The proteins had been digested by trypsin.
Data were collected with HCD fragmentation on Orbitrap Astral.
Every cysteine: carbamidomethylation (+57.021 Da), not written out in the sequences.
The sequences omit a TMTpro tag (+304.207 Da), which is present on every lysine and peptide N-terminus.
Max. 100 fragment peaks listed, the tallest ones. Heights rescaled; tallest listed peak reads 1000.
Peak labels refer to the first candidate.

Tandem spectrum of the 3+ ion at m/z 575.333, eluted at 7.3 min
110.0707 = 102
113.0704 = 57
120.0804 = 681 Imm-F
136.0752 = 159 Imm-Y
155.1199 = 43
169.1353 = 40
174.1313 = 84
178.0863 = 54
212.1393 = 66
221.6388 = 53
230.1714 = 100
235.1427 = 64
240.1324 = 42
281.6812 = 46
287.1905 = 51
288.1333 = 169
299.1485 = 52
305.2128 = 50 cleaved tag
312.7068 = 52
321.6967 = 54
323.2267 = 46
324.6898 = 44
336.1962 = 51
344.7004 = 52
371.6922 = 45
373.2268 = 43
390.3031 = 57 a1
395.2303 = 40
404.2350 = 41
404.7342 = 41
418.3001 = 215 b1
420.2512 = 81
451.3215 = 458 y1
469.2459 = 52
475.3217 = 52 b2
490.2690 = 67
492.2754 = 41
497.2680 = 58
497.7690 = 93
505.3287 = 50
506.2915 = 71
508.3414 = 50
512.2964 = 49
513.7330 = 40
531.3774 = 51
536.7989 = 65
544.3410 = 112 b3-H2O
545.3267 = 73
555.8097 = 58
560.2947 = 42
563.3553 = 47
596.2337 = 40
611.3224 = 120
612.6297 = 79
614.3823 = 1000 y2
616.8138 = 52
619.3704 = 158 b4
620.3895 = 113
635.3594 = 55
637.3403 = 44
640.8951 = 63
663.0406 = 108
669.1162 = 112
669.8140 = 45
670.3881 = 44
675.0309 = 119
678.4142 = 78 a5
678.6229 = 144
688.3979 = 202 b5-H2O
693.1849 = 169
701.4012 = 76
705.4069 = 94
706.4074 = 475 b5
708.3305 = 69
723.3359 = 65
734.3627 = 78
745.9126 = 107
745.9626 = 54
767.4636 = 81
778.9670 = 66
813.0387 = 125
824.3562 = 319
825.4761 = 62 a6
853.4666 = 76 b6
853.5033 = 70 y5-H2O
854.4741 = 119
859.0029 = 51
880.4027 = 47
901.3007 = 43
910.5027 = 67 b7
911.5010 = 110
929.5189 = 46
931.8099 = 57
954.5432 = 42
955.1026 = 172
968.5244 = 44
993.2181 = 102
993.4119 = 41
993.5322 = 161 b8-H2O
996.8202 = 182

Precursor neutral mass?
It comes to 1722.977 Da, via (m/z − 1.00728) × 3.

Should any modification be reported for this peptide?
Modifications to report: none.

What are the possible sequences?
IGSGSFGTVYK, probability 0.99

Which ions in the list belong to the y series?
y1 and y2.

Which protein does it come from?
Serine/threonine-protein kinase B-raf (BRAF, P15056), residues 463 to 473 (shared; other genes: 1).

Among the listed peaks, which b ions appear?
b1, b2, b4, b5, b6 and b7.

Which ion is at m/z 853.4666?
Ion b6 is the peak at m/z 853.4666: the first 6 residues (IGSGSF), charge 1+.